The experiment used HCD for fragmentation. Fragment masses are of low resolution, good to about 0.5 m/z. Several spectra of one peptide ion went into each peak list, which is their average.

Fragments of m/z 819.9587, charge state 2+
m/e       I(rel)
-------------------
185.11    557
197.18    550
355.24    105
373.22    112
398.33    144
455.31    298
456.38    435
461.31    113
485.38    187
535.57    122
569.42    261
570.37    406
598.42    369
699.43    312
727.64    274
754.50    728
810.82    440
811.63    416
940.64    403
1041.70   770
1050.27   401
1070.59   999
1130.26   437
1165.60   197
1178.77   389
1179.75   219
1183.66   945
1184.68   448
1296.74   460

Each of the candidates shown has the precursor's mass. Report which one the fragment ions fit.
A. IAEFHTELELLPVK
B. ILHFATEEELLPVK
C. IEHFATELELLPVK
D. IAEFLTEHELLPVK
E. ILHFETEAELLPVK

A, i.e. IAEFHTELELLPVK. Matched b and y ions: 15 for A, 6 for B, 11 for C, 10 for D and 6 for E.

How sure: 99%
Identified fragments:
  185.11 b2
  456.38 y4
  461.31 b4
  569.42 y5
  570.37 a5
  598.42 b5
  699.43 b6
  810.82 parent-H2O²⁺
  811.63 y7
  940.64 y8
  1041.70 y9
  1070.59 b9
  1165.60 b10-H2O
  1178.77 y10
  1179.75 y10 iso1
  1183.66 b10
  1184.68 b10 iso1
  1296.74 b11